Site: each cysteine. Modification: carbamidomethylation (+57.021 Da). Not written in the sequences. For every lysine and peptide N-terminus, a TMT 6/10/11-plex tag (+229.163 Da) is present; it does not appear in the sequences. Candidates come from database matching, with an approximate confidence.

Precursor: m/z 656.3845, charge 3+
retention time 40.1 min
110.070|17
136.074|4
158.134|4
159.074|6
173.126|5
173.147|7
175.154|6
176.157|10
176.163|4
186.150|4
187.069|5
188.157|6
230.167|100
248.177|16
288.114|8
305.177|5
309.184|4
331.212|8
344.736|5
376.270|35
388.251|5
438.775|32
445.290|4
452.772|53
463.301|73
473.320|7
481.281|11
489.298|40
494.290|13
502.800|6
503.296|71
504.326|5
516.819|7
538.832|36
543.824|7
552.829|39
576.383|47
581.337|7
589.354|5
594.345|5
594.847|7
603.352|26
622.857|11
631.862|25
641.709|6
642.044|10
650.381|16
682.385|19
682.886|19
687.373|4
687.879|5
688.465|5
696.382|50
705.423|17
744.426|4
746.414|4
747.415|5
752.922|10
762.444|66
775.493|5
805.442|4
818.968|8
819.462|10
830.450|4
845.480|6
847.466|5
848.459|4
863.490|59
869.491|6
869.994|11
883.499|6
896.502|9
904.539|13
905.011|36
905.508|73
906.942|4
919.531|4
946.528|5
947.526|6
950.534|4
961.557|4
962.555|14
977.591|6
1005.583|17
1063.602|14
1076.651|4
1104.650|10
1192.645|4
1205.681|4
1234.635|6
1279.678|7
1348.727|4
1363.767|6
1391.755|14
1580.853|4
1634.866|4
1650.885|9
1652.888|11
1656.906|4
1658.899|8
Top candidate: TKSETVTGELSK
Estimated confidence: 99%
Lower-ranked matches: n/a
Mods: only the fixed ones | Chemical formula: C77[13C]12H154N17[15N]3O28 | Monoisotopic mass: 1966.1555 Da | Precursor mass error: -12.1 ppm | Matched intensity: 62% | Cleavages seen: 11 of 11 | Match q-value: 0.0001 | Protein: Ankyrin repeat and sterile alpha motif domain-containing protein 1B (Anks1b, Q8BIZ1) | Protein's organism: Mus musculus | Order not fixed by the main ion series: none
Ion assignments: 376.270: y1; 463.301: y2; 576.383: y3; 705.423: y4; 762.444: y5; 863.490: y6; 962.555: y7; 1063.602: y8; 1192.645: y9; 1279.678: y10; 818.968: y11++; 331.212: b1; 688.465: b2; 344.736: b2++; 775.493: b3; 388.251: b3++; 904.539: b4; 452.772: b4++; 1005.583: b5; 503.296: b5++; 1104.650: b6; 552.829: b6++; 603.352: b7++; 631.862: b8++; 1391.755: b9; 696.382: b9++; 752.922: b10++; 445.290: y2-H2O; 845.480: y6-H2O; 494.290: b5-H2O++; 543.824: b6-H2O++; 594.345: b7-H2O++; 622.857: b8-H2O++; 687.373: b9-H2O++; 977.591: a5; 1076.651: a6; 1363.767: a9; 650.381: precursor-H2O+++; 159.074: internal TG; 187.069: internal GE; 288.114: internal TGE; 230.167: whole tag; 594.847: b7-H2O++ M+1; 687.879: b9-H2O++ M+1

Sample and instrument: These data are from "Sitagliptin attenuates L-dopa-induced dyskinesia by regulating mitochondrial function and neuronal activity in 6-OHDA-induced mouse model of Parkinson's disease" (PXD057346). Sample: Mus musculus. Experimental condition: run type: fraction series; material: striatum; mixed conditions: vehicle + L-dopa and sitagliptin + L-dopa; fraction: fraction 01. For digestion, trypsin was used. The spectra come from Orbitrap Exploris 240, and fragmentation was by HCD.